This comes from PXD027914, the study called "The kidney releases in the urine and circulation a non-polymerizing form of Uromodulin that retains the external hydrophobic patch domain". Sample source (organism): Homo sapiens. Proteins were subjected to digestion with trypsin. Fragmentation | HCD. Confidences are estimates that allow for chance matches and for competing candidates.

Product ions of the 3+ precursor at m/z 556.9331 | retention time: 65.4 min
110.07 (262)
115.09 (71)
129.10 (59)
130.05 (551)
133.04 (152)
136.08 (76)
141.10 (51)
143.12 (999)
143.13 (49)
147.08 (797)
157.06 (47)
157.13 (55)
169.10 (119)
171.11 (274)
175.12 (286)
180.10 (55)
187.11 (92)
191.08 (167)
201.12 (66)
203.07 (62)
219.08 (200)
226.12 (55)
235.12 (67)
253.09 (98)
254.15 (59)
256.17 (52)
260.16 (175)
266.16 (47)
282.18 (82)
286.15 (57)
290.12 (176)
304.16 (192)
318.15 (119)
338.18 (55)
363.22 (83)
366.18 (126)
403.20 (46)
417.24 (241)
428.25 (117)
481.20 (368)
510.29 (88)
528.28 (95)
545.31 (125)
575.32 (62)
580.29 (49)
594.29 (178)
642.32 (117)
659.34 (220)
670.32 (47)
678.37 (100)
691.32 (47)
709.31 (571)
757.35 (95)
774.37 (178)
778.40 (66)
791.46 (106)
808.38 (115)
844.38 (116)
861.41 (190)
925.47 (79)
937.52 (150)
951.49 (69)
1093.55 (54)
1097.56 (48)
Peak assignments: 175.12 (y1) | 304.16 (y2) | 417.24 (y3) | 545.31 (y4) | 659.34 (y5) | 774.37 (y6) | 861.41 (y7) | 366.18 (b3) | 481.20 (b4) | 594.29 (b5) | 709.31 (b6) | 808.38 (b7) | 286.15 (y2-H2O) | 528.28 (y4-NH3) | 642.32 (y5-NH3) | 757.35 (y6-NH3) | 844.38 (y7-NH3) | 201.12 (a2) | 338.18 (a3) | 110.07 (H immonium)
Putative IDs:
#1 N(deam)LHDLDVSDNQLER	95%
Mods: deamidation on N1; Calculated mass: 1667.7751 Da; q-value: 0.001; Protein: Vasorin (VASN, Q6EMK4); Residues: 217-230; Organism: Homo sapiens